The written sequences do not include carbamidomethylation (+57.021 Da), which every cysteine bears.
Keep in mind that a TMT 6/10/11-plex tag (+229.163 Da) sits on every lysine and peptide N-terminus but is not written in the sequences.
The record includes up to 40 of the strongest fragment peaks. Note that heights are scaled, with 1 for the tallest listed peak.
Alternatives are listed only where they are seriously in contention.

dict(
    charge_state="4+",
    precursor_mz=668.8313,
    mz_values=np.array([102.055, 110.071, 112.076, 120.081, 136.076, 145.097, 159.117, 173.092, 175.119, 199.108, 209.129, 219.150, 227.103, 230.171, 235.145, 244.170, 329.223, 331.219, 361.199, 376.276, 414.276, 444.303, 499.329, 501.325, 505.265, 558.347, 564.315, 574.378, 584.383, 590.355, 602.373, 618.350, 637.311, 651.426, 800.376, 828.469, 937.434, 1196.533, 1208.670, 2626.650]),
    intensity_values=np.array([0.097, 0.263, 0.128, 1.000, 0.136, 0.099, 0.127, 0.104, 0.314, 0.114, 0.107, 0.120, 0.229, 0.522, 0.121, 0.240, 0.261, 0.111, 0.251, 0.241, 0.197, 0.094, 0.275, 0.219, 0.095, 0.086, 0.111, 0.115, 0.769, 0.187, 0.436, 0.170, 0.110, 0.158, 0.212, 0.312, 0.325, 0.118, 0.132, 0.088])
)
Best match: TLGTPEFVTATECVHYFEWR
Certainty: 0.99
Bond coverage: 11 of 19; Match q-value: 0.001; Protein: Cation-independent mannose-6-phosphate receptor (IGF2R, P11717); Taxon: Homo sapiens; Neutral mass: 2671.296 Da
Labelled peaks:
imm(E)	102.06
imm(H)	110.07
imm(F)	120.08
imm(Y)	136.08
internal TA-CO	145.10
internal TA	173.09
y1+	175.12
internal TP	199.11
internal PE	227.10
whole tag	230.17
b1+	331.22
y2+	361.20
b2+	444.30
b3+	501.33
a4+	574.38
b4+	602.37
y4+	637.31
y5+	800.38
b6+	828.47
y6+	937.43
y8+	1196.53

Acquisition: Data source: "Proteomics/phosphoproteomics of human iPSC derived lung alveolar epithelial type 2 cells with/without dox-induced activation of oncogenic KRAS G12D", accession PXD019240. The specimen is from Homo sapiens. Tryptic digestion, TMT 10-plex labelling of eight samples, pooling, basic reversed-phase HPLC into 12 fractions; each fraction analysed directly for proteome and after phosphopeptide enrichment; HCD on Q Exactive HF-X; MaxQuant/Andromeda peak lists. Sample details: strain: iPSC line with NKX2-1 GFP and SFTPC tdTomato reporters; material: iPSC-derived alveolar epithelial type 2 cells; genotype: doxycycline-inducible KRAS G12D in AAVS1; extract: whole proteome; tmt mix: doxycycline vs vehicle. Digestion protease: trypsin. These spectra were measured on Q Exactive HF-X. Processing: isotope clusters collapsed and converted to charge 1; other peaks left as measured.